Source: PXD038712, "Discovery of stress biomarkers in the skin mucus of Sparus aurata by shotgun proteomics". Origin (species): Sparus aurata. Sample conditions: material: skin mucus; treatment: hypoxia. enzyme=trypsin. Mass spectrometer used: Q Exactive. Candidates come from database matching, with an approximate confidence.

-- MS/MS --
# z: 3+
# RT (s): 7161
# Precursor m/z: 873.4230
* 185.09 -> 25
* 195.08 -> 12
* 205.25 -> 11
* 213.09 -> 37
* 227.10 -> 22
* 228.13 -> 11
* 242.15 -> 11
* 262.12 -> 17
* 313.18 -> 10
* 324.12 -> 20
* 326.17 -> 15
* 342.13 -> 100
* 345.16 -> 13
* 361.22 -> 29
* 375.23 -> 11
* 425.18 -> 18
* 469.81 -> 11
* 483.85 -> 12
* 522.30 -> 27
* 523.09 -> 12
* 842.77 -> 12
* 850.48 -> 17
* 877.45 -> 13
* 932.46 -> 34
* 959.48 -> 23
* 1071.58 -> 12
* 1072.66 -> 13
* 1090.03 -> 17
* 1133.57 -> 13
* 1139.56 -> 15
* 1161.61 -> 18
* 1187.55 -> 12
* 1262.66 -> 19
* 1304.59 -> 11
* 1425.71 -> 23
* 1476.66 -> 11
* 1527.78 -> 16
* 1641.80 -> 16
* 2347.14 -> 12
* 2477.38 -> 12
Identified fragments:
mz,ion
342.13,b3
213.09,b2
932.46,y8
361.22,y3
185.09,a2
1425.71,y12
227.10,int. PE
324.12,b3-H2O
1262.66,y11
1161.61,y10
425.18,int. NFY
262.12,int. NF
326.17,int. PEV
877.45,y15++
195.08,b2-H2O
228.13,int. LN
Peptide matches: {"DPEVNFYLNTYTTKEDIVDSVR": 0.90}
Elemental formula: C116H176N28O41
Bonds covered: 8 of 21
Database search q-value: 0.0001